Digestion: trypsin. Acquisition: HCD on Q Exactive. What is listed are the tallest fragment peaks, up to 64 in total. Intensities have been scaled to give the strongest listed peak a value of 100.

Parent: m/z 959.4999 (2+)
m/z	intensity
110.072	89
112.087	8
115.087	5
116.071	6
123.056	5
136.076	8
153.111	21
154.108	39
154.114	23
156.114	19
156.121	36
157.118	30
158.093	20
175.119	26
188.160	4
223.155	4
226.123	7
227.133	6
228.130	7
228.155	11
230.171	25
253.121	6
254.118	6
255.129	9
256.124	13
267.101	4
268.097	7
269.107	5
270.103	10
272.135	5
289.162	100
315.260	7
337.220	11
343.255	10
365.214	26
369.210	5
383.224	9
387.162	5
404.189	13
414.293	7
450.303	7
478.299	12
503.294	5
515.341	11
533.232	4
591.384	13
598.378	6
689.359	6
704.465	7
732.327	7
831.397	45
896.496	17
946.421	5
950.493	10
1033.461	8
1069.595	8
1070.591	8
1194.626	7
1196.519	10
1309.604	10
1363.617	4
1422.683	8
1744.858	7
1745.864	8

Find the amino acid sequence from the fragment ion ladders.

The neutral mass of the precursor (m/z 959.4999, 2+) is 1916.985 Da.

y ladder from the C-terminus, baseline water + proton = 19.018:
y1 175.119: +156.101 = R
y? 289.162: +114.043 = maybe N, or G + G
y? 404.189: +115.027 = D
y? 533.232: +129.043 = E
y? 732.327: +199.095 = a gap that fits A + Q (order open)
y? 831.397: +99.070 = V
y? 946.421: +115.024 = D
y? 1033.461: +87.040 = S
y? 1196.519: +163.058 = Y
y? 1309.604: +113.085 = L/I
y? 1422.683: +113.079 = L/I
Last y -> MH+ (whole peptide): 495.31 = a gap of unknown composition

Putting the steps together: (495.31 Da)LLYSDV(199.095 Da)ED(114.043 Da)R. This is not a full sequence. L is written for L/I.

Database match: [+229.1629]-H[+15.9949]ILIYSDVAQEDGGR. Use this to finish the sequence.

495.31 Da is [+229.1629]-H[+15.9949]I, whose residues add up to 495.301.
199.095 Da is AQ, whose residues add up to 199.096.
114.043 Da is GG, whose residues add up to 114.043.
Peptide mass: 1916.979 Da (calculated).

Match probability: 90%
Identified fragments: 175.119 y1 +R; 289.162 y3 +GG; 404.189 y4 +D; 533.232 y5 +E; 732.327 y7 +AQ; 831.397 y8 +V; 946.421 y9 +D; 1033.461 y10 +S; 1196.519 y11 +Y; 1309.604 y12 +I; 1422.683 y13 +L; 383.224 b1 +[+229.1629]-H[+15.9949]; 158.093 y1-17; 272.135 y3-17; 387.162 y4-17; 478.299 b2-18; 591.384 b3-18; 704.465 b4-18; 1069.595 b7-18; 950.493 precursor-18(2+); 110.072 immonium H; 112.087 immonium R-17; 136.076 immonium Y; 230.171 intact tag; 1070.591 b7-18 isotope